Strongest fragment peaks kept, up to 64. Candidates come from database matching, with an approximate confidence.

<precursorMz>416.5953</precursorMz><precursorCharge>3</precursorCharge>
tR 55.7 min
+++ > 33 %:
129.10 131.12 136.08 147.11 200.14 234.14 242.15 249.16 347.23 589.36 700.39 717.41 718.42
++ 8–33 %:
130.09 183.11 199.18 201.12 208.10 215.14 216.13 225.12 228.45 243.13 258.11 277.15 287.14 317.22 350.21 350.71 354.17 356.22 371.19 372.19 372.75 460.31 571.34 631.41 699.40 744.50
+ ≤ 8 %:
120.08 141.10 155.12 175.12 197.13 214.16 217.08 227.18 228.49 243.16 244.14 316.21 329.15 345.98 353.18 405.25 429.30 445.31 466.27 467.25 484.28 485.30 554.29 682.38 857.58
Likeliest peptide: NLYIISVKGIK, confident, 99%
PTMs: none; Chemical formula: C59H102N14O15; Calculated mass: 1246.7649 Da; Precursor mass error: -0.7 ppm; Intensity explained: 22%; Protein: Large ribosomal subunit protein uL14 (RPL23, P62829); Residues: 36-46; Species: Homo sapiens
Fragment matches: y1-H2O+ at 129.10, y1-NH3+ at 130.09, Imm-Y at 136.08, y1+ at 147.11, a2+ at 200.14, y6++ at 316.21, y3+ at 317.22, y7++ at 372.75, y8++ at 429.30, y4+ at 445.31, y6+ at 631.41, y7+ at 744.50, y8+ at 857.58

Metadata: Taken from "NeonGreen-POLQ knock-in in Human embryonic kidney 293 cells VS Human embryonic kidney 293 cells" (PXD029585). Species: Homo sapiens. Sample details: strain: HEK-293T; material: nuclear extract; extract: mNeonGreen-Trap immunoprecipitation. Digestion was done with trypsin. The measurements used Orbitrap Exploris 480 as the mass spectrometer and HCD for fragmentation.